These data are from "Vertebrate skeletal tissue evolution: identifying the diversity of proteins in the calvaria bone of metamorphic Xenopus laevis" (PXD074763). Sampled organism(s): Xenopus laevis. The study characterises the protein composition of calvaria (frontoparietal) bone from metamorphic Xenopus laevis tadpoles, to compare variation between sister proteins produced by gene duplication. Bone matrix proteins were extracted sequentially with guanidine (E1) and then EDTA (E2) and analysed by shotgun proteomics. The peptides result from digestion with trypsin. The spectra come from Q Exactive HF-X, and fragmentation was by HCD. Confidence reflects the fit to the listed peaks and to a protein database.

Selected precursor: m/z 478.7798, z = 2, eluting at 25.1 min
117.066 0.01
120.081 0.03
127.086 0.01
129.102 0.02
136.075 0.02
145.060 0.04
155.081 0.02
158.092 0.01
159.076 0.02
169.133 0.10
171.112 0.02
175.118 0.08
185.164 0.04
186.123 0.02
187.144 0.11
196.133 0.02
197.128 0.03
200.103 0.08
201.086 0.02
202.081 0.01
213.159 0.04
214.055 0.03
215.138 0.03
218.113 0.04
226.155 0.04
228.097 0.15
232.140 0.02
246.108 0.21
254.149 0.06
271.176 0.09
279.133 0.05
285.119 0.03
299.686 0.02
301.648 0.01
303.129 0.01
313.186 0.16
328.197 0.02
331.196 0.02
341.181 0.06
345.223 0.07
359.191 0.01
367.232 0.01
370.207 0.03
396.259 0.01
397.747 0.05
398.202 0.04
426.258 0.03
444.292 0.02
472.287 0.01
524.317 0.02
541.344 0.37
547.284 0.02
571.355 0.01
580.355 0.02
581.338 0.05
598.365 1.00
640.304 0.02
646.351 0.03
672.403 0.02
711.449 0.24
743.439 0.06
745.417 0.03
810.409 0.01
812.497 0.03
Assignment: SGTIGPVGLR [firm]
PTMs: none; Chemical formula: C41H73N13O13; Mass error: -0.0 ppm; Intensity explained: 77%; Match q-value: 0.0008; Protein match: Collagen type I alpha 2 L homeolog isoform X1 (col1a2.L, A0A1L8FVR5); Taxon: Xenopus laevis; Precursor neutral mass: 955.545 Da; Specificity: one end was not made by the enzyme; Residues the ladder does not order: S1-G2, G8-L9
Matched peaks: 175.118 y1, 345.223 y3, 444.292 y4, 541.344 y5, 271.176 y5^2+, 598.365 y6, 299.686 y6^2+, 711.449 y7, 812.497 y8, 145.060 b2, 246.108 b3, 359.191 b4, 158.092 y1-17, 328.197 y3-17, 524.317 y5-17, 581.338 y6-17, 397.747 y8-18^2+, 426.258 y9-18^2+, 228.097 b3-18, 341.181 b4-18, 398.202 b5-18, 117.066 a2, 218.113 a3, 331.196 a4, 127.086 GP-28 internal, 155.081 GP internal, 159.076 GT internal, 169.133 PV-28 internal, 171.112 IG internal, 187.144 TI-28 internal, 197.128 PV internal, 215.138 TI internal, 254.149 GPV internal, 367.232 IGPV internal